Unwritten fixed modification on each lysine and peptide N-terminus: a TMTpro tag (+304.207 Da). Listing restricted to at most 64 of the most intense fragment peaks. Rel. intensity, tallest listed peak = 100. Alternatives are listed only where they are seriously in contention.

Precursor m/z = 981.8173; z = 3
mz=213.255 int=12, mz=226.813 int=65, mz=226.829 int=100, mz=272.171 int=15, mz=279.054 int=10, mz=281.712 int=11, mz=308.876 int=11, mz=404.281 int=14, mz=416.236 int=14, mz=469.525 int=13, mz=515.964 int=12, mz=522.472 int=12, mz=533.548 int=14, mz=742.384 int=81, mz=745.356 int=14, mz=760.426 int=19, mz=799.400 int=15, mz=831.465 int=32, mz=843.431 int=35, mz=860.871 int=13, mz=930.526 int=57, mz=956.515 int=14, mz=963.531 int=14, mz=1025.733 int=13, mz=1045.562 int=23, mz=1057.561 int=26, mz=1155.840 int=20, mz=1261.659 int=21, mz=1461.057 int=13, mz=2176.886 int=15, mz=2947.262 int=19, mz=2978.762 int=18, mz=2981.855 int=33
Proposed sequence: VQNNAVDSGQDYSGFTLTPSAQSPR, fairly high
Chemical formula: C119[13C]7H196N34[15N]2O45 | Error: -1.0 ppm | Precursor neutral mass: 2942.430 Da | Termini: one end was not made by the enzyme | Order not shown by the fragments: Q2-N4, S8-S13, G14-F15, P19-S23, P24-R25
Annotation:
mz=213.255 int=12 <?>, mz=226.813 int=65 <?>, mz=226.829 int=100 <?>, mz=272.171 int=15 <y2>, mz=279.054 int=10 <?>, mz=281.712 int=11 <?>, mz=308.876 int=11 <?>, mz=404.281 int=14 <b1>, mz=416.236 int=14 <?>, mz=469.525 int=13 <?>, mz=515.964 int=12 <?>, mz=522.472 int=12 <?>, mz=533.548 int=14 <?>, mz=742.384 int=81 <y7>, mz=745.356 int=14 <?>, mz=760.426 int=19 <b4>, mz=799.400 int=15 <?>, mz=831.465 int=32 <b5>, mz=843.431 int=35 <y8>, mz=860.871 int=13 <?>, mz=930.526 int=57 <b6>, mz=956.515 int=14 <y9>, mz=963.531 int=14 <?>, mz=1025.733 int=13 <?>, mz=1045.562 int=23 <b7>, mz=1057.561 int=26 <y10>, mz=1155.840 int=20 <?>, mz=1261.659 int=21 <y12>, mz=1461.057 int=13 <?>, mz=2176.886 int=15 <?>, mz=2947.262 int=19 <?>, mz=2978.762 int=18 <?>, mz=2981.855 int=33 <?>

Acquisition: The digest was prepared with trypsin. Tandem mass spectra were obtained on Orbitrap Fusion Lumos.